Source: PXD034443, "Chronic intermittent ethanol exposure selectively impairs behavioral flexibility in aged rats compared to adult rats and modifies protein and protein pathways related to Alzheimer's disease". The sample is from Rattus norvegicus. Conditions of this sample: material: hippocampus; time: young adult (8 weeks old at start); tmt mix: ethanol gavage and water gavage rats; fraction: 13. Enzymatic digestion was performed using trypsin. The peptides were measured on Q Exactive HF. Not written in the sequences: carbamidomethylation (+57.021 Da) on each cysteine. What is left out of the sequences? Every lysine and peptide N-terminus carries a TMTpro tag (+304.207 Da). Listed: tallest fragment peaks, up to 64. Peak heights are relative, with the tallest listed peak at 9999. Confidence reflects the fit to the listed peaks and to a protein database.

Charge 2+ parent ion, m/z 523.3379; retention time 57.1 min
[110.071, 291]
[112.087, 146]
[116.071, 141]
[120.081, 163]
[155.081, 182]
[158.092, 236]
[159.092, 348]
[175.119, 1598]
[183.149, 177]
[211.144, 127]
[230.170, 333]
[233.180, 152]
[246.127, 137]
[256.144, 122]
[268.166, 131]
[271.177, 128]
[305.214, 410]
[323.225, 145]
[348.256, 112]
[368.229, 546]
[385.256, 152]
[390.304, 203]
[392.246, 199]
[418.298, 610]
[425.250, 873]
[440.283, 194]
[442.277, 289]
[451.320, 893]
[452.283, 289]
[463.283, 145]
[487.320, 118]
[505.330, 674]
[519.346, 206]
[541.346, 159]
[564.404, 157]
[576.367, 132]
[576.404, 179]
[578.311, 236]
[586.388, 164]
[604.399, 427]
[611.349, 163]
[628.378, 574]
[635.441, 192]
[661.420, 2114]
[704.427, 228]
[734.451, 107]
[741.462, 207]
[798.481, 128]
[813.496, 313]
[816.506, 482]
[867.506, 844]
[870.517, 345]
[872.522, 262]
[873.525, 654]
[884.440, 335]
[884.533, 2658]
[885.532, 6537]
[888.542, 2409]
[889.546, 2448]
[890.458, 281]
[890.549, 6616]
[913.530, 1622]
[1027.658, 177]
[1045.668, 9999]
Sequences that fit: {"LSVGPLR": "probable", "ISVGPIR": "outside chance"}
The sequence fits with Ile and with Leu.
Chemical formula: C41[13C]7H85N11[15N]2O12
Calculated monoisotopic mass: 1044.6616 Da
Cleavages seen: 5 of 6
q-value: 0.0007
Observed mass: 1044.661 Da
Order not fixed by the main ion series: P5-L6
Peak identities (best match): imm. R-NH3 = 112.087, y1-NH3 = 158.092, y1 = 175.119, y5++ = 271.177, tag ion = 305.214, y3-NH3 = 368.229, y3 = 385.256, a1 = 390.304, b1 = 418.298, y4-NH3 = 425.250, y4 = 442.277, b2-H2O = 487.320, b2 = 505.330, y5 = 541.346, a3 = 576.404, b3-H2O = 586.388, b3 = 604.399, y6-NH3 = 611.349, y6 = 628.378, b4 = 661.420, precursor = 1045.668